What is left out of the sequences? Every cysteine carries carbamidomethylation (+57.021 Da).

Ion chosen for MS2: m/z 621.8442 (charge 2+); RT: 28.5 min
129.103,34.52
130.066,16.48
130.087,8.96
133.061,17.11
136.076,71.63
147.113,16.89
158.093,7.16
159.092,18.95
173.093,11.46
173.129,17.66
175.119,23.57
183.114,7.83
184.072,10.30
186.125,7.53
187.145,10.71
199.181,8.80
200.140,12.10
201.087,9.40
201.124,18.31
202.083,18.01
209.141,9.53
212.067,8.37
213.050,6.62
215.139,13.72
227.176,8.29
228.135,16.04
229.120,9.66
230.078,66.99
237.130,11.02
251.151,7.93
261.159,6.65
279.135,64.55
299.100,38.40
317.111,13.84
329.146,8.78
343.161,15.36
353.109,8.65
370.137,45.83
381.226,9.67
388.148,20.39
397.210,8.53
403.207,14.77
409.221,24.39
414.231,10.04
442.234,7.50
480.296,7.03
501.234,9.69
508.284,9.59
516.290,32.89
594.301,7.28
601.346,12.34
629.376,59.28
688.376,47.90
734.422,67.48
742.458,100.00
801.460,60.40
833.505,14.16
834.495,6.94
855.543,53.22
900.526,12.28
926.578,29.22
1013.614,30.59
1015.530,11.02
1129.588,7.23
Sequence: NDSAIIILNNR
Conf.: 0.99
Not ruled out: n/a
Modified residues: none
Molecular formula: C52H91N17O18
Bond coverage: 8 of 10
Neutral mass: 1241.674 Da
Residues the ladder does not order: N1-D2
Interpreted peaks:
* 158.093 = y1-NH3
* 175.119 = y1
* 199.181 = II-CO internal
* 200.140 = LN-CO internal
* 202.083 = a2
* 212.067 = b2-H2O
* 213.050 = b2-NH3
* 227.176 = II internal
* 228.135 = LN internal
* 230.078 = b2
* 299.100 = b3-H2O
* 317.111 = b3
* 370.137 = b4-H2O
* 388.148 = b4
* 403.207 = y3
* 501.234 = b5
* 516.290 = y4
* 629.376 = y5
* 742.458 = y6
* 855.543 = y7
* 926.578 = y8
* 1013.614 = y9

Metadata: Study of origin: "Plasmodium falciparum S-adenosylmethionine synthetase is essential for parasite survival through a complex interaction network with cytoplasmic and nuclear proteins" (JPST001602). Biotin labelling (50 µM); streptavidin bead enrichment; SP3 tryptic digestion; nanoLC on HSS-T3 C18 with a 40-min gradient; Orbitrap Exploris 480 positive-mode DDA Top10; label-free quantification in MaxQuant; three technical replicates. Sample conditions: organism: Plasmodium falciparum; strain: NF54; extract: streptavidin pull-down of biotinylated proteins; method: nanoLC-MS/MS Orbitrap Exploris 480 DDA positive mode. Cleaved with trypsin. MS2 fragmentation method: HCD.